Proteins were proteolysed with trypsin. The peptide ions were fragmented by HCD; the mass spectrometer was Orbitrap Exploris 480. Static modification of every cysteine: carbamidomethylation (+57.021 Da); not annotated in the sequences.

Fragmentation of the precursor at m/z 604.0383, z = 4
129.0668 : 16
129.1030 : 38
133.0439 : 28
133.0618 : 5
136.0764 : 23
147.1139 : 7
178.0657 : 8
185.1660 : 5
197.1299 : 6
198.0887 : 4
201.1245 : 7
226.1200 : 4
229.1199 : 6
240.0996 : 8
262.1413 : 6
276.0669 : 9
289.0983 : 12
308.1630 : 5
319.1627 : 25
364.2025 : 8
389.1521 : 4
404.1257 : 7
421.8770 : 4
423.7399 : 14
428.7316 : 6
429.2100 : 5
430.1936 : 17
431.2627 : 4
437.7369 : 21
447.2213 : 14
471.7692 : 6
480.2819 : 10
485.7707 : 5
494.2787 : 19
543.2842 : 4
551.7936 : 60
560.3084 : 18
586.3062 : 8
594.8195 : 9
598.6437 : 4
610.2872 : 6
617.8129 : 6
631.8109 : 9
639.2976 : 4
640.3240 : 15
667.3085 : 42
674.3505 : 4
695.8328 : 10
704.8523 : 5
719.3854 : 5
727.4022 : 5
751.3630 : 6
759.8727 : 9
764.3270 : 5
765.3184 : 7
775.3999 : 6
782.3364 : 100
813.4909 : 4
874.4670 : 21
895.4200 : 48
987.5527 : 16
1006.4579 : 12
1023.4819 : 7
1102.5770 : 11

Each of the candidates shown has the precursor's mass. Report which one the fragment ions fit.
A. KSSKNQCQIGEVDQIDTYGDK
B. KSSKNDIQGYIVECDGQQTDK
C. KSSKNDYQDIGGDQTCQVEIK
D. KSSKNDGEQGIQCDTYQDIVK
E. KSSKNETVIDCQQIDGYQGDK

E, that is, KSSKNETVIDCQQIDGYQGDK. Number of matched b and y ions: 4 for A, 4 for B, 2 for C, 2 for D and 21 for E.

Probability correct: 99%
Peak identities:
y1-H2O	129.1030
immonium C(cam)	133.0439
immonium Y	136.0764
y1	147.1139
internal TV	201.1245
internal ID	229.1199
y2	262.1413
internal DC	276.0669
internal CQ	289.0983
y3	319.1627
internal IDC	389.1521
internal DCQ	404.1257
b8-H2O²⁺	428.7316
y4-H2O	429.2100
y4-NH3	430.1936
b4	431.2627
b8²⁺	437.7369
y4	447.2213
b9-NH3²⁺	485.7707
b9²⁺	494.2787
b10-NH3²⁺	543.2842
b10²⁺	551.7936
y5	610.2872
b11²⁺	631.8109
y6	667.3085
b6	674.3505
b12²⁺	695.8328
b13-NH3²⁺	751.3630
b13²⁺	759.8727
y7-H2O	764.3270
b7	775.3999
y7	782.3364
b8	874.4670
y8	895.4200
b9	987.5527
y9-NH3	1006.4579
y9	1023.4819
b10	1102.5770